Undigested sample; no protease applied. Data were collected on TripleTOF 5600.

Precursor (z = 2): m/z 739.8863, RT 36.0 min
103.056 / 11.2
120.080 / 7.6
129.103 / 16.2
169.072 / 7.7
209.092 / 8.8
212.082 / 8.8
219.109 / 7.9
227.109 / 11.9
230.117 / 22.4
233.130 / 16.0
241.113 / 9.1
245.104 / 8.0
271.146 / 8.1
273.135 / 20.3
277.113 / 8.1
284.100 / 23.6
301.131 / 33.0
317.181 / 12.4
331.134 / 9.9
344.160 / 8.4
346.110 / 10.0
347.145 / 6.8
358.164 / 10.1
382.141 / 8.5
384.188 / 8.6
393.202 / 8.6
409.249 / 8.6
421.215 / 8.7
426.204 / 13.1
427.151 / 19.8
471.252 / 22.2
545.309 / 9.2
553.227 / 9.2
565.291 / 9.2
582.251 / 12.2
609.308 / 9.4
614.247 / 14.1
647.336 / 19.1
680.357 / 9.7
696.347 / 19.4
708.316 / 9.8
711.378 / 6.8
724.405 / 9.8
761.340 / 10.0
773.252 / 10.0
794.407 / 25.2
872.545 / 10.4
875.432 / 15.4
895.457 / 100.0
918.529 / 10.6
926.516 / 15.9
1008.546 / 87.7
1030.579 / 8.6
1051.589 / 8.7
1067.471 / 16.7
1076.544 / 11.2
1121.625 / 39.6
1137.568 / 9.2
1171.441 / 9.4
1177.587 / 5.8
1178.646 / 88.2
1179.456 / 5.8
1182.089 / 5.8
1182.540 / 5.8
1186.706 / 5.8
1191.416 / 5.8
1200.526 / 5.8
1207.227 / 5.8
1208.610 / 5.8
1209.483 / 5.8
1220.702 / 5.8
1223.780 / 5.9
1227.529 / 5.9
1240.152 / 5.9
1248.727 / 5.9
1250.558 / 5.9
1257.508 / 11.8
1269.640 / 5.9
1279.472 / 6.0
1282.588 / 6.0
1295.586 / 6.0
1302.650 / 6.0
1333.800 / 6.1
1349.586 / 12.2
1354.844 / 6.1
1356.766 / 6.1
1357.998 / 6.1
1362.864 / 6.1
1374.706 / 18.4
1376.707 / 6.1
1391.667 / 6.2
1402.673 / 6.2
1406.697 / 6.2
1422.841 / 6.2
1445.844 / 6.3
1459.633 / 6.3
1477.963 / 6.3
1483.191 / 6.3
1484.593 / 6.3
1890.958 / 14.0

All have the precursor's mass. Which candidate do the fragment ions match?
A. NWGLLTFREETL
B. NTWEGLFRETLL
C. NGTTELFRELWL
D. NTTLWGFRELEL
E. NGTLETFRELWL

A, that is, NWGLLTFREETL. Matched b and y ions by option: 7 for A, 0 for B, 0 for C, 0 for D and 0 for E.

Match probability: 0.99
Identified fragments: y5 (647.336), y6 (794.407), y7 (895.457), y8 (1008.546), y9 (1121.625), y10 (1178.646), b2 (301.131), a2 (273.135), Imm-F (120.080)